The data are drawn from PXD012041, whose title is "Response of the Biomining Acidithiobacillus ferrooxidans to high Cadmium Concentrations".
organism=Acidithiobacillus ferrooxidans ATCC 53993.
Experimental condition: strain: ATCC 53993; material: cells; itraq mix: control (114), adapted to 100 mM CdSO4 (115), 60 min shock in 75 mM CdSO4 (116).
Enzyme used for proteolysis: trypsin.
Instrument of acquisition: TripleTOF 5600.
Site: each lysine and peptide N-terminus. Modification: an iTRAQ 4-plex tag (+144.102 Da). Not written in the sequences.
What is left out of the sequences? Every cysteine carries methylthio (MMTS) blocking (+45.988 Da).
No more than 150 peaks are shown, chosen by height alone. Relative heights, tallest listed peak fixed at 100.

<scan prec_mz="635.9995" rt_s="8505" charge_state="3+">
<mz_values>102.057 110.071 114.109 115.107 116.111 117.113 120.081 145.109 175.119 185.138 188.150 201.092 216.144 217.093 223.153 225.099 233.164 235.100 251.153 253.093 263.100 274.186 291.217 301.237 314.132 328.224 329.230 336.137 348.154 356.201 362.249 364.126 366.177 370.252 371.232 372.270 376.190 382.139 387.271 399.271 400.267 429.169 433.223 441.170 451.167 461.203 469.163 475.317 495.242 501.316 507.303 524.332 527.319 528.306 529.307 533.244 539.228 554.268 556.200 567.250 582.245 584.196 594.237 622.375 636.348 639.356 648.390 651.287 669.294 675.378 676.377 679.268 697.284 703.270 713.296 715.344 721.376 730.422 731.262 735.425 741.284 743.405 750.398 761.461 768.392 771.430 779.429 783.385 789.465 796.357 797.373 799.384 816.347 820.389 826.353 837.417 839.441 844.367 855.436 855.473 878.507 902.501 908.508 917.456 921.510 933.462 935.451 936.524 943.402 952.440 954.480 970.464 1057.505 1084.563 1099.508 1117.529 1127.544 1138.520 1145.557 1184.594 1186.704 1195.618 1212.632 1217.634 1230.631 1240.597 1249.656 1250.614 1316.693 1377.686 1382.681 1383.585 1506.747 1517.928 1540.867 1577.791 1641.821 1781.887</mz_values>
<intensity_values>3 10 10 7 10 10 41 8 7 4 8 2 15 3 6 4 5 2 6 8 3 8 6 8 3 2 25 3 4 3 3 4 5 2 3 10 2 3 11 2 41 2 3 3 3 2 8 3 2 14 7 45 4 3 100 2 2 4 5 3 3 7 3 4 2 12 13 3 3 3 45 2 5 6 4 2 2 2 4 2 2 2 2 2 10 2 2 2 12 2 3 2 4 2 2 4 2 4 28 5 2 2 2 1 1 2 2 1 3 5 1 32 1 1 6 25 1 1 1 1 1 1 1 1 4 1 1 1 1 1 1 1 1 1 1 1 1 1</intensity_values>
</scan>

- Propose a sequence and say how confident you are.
  ALAEFLFDSEDHLVR (99%)

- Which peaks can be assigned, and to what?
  {"529.307": "b_4", "676.377": "b_5", "524.332": "y_4", "400.267": "b_3", "120.081": "imm. F", "970.464": "y_8", "855.436": "y_7", "329.230": "b_2", "1117.529": "y_9", "216.144": "b_1", "501.316": "a_4", "639.356": "y_5", "789.465": "b_6", "387.271": "y_3", "116.111": "reporter ion", "372.270": "a_3", "110.071": "imm. H", "768.392": "y_6", "114.109": "reporter ion", "117.113": "reporter ion", "253.093": "internal DH", "274.186": "y_2", "301.237": "a_2", "188.150": "a_1", "145.109": "tag ion", "469.163": "internal SEDH", "175.119": "y_1", "115.107": "reporter ion", "507.303": "y_4-NH3", "1099.508": "y_9-H2O", "952.440": "y_8-H2O", "366.177": "internal DHL", "837.417": "y_7-H2O", "1230.631": "y_10", "348.154": "internal AEF", "225.099": "internal DH-CO", "263.100": "internal FD", "750.398": "y_6-H2O", "370.252": "y_3-NH3", "376.190": "y_6-NH3++", "761.461": "a_6", "936.524": "b_7", "1377.686": "y_11", "1382.681": "b_11", "1506.747": "y_12"}

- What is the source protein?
  Chaperone protein ClpB (clpB, A0A2W1KKW6), residues 622 to 636.

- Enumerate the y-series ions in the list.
  y1, y2, y3, y4, y5, y6, y7, y8, y9, y10, y11 and y12.

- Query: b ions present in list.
  b1, b2, b3, b4, b5, b6, b7 and b11.

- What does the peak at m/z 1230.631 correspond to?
  Assignment for m/z 1230.631: y_10, i.e. the last 10 residues (LFDSEDHLVR), charge 1+.